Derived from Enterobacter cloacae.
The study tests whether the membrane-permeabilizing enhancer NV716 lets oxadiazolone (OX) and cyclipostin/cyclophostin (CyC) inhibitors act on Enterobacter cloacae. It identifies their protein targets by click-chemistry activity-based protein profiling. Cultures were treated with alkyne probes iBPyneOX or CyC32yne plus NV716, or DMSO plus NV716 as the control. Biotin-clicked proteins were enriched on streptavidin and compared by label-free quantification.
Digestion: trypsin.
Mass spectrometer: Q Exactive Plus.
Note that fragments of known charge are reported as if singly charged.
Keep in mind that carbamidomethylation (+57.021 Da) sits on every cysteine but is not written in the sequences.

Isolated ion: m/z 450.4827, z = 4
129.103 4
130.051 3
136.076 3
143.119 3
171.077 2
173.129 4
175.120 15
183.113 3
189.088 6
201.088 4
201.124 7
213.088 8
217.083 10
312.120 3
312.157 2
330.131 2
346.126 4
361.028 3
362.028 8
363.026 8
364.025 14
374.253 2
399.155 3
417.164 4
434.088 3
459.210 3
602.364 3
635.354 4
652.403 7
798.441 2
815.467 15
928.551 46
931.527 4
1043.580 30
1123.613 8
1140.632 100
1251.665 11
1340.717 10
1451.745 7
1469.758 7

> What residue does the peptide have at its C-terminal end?
The residue is arginine (R).

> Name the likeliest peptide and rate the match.
LSEEAEPDIYHAIRR
Est. probability: 99%

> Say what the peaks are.
imm Y (136.076), a2 (173.129), y1 (175.120), b2-H2O (183.113), int SE-CO (189.088), int EA (201.088), b2 (201.124), int PD (213.088), int SE (217.083), int EEA-H2O (312.120), b3-H2O (312.157), int EEA (330.131), int SEE (346.126), int SEEA (417.164), b4 (459.210), y5 (652.403), y6-NH3 (798.441), y6 (815.467), y7 (928.551), y8 (1043.580), y9-NH3 (1123.613), y9 (1140.632), y10-H2O (1251.665), y11 (1340.717), y12-H2O (1451.745), y12 (1469.758)

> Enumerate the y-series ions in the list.
y1, y5, y6, y7, y8, y9, y11 and y12.

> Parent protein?
Phosphoenolpyruvate carboxykinase (ATP) (pckA, A0A7H8UF46), residues 291 to 305.

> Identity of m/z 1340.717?
The peak at m/z 1340.717 comes from y11, that is, the last 11 residues (AEPDIYHAIRR), charge 1+.